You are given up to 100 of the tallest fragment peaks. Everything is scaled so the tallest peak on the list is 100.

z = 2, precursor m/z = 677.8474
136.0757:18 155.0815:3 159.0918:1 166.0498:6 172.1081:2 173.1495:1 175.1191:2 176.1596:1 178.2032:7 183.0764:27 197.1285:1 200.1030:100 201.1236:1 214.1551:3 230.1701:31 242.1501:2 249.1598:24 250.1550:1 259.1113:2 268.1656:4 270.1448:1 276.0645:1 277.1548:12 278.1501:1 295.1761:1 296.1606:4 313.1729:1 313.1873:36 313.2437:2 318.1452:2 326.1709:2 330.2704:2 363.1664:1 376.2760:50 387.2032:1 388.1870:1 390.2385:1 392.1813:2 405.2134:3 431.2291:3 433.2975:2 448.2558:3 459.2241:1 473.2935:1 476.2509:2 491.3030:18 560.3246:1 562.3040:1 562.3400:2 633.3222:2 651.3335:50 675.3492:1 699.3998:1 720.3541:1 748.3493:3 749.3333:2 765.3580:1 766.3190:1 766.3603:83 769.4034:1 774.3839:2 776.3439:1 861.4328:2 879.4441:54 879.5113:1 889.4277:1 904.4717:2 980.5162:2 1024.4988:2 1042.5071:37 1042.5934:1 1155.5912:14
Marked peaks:
m/z 376.2760: y1 +K(tmt)
m/z 491.3030: y2 +D
m/z 651.3335: y3 +C(cam)
m/z 766.3603: y4 +D
m/z 879.4441: y5 +I
m/z 1042.5071: y6 +Y
m/z 1155.5912: y7 +L
m/z 200.1030: b2 +AQ
m/z 313.1873: b3 +L
m/z 476.2509: b4 +Y
m/z 473.2935: y2-H2O
m/z 633.3222: y3-H2O
m/z 748.3493: y4-H2O
m/z 749.3333: y4-NH3
m/z 861.4328: y5-H2O
m/z 1024.4988: y6-H2O
m/z 183.0764: b2-NH3
m/z 295.1761: b3-H2O
m/z 296.1606: b3-NH3
m/z 459.2241: b4-NH3
m/z 172.1081: a2
m/z 448.2558: a4
m/z 214.1551: internal-QL-CO
m/z 242.1501: internal-QL
m/z 249.1598: internal-LY-CO
m/z 276.0645: internal-DC(cam)
m/z 277.1548: internal-LY
m/z 390.2385: internal-LYI
m/z 392.1813: internal-YID
m/z 405.2134: internal-QLY
m/z 136.0757: imm(Y)
m/z 230.1701: intact tag
Best candidate: AQLYIDC(cam)DK(tmt)
Posterior probability: 99%
Mods: carbamidomethylation on C7 and a TMT 6/10/11-plex tag on K9; Monoisotopic mass: 1353.6801 Da; Intensity explained: 89%; Bond coverage: 7 of 8; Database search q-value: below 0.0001; Source protein: Thrombospondin-1 (Thbs1, P35441); Residues: 165-173; Residues the ladder does not order: A1-Q2

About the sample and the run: Origin (species): Mus musculus. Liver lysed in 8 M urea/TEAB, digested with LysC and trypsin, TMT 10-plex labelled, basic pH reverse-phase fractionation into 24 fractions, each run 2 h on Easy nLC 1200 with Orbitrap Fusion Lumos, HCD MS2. Experimental condition: run type: fraction series; material: liver; genotype: Hlcs floxed; time: 24 h fasted; tmt mix: eGFP-injected control and iCre-injected Hlcs liver knockout; fraction: 24. The sample was digested using trypsin. Mass spectrometer: Orbitrap Fusion Lumos. Fragmentation method: HCD.